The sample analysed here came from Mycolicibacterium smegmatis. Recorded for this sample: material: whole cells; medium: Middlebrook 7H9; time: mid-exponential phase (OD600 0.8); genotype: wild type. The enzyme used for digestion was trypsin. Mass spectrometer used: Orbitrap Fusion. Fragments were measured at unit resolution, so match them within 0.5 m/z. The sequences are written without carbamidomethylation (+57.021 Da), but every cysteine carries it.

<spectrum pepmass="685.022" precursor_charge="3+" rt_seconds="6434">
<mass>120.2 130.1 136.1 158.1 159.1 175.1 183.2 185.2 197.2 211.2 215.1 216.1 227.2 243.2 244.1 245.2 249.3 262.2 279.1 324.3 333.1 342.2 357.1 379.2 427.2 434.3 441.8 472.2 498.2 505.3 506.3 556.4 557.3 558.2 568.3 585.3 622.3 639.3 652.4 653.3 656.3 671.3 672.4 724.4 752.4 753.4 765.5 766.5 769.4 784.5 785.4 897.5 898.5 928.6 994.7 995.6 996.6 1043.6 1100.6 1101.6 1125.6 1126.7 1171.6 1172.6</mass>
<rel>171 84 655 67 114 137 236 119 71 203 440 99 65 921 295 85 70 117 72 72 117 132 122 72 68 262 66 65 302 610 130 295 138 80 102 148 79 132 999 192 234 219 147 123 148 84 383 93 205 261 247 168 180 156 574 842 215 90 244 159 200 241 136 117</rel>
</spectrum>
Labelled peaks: 120.2 imm(F), 136.1 imm(Y), 158.1 y1-NH3+, 159.1 imm(W), 175.1 y1+, 227.2 b2-NH3+, 262.2 y2+, 333.1 y3+, 434.3 y4+, 441.8 b8++, 472.2 b4+, 505.3 y5+, 506.3 y5+ 13C, 568.3 b5-NH3+, 585.3 b5+, 639.3 b6-NH3+, 652.4 y6+, 653.3 y6+ 13C, 656.3 b6+, 752.4 b7-NH3+, 753.4 b7-NH3+ 13C, 765.5 y7+, 766.5 y7+ 13C, 769.4 b7+, 928.6 y8+, 1043.6 y9+, 1100.6 y10+, 1101.6 y10+ 13C, 1125.6 b11+, 1171.6 y11+, 1172.6 y11+ 13C
Best hit: WGNNIAILAGDYLFATASR (confident)
Elemental formula: C94H141N25O27 | Calculated monoisotopic mass: 2052.0429 Da | Share of listed intensity explained: 47% | Cleavages seen: 15 of 18 | Precursor neutral mass: 2052.044 Da